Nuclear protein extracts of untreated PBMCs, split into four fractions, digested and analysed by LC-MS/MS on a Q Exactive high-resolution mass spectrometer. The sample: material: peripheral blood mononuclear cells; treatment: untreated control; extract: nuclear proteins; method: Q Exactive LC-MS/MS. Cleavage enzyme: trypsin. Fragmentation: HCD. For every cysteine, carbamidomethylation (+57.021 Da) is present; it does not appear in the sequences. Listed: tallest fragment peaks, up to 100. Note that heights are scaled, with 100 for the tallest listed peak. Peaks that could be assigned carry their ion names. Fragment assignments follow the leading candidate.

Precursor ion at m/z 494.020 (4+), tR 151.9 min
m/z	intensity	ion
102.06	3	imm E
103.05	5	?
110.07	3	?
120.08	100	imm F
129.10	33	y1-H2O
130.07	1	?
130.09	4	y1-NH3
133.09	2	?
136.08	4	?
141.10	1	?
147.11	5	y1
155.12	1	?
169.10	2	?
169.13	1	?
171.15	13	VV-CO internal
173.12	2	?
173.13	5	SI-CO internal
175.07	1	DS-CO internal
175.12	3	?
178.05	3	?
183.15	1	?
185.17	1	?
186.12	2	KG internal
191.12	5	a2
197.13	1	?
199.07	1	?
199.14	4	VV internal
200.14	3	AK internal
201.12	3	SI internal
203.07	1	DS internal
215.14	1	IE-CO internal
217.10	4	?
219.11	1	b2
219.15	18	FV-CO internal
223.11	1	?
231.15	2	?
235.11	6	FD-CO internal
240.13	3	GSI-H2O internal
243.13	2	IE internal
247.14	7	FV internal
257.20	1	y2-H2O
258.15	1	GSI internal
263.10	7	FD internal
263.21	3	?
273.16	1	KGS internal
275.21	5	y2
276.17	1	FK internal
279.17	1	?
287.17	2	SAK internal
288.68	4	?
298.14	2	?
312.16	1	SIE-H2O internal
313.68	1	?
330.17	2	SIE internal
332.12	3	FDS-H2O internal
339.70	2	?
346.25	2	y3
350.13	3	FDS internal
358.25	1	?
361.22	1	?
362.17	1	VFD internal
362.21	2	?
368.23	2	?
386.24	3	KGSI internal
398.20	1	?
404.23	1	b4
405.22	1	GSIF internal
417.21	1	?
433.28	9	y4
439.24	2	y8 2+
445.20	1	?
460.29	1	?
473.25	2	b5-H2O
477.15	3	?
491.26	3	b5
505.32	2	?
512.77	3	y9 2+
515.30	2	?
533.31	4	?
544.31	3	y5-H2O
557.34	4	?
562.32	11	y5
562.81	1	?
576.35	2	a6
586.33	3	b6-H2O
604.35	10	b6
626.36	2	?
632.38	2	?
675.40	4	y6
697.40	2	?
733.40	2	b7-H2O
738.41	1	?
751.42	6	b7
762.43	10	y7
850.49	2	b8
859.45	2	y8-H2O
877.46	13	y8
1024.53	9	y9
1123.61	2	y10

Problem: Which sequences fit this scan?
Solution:
1. AFKGSIFVVFDSIESAKK [high, 90%]

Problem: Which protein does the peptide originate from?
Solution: Lupus La protein (SSB, P05455), residues 149 to 166.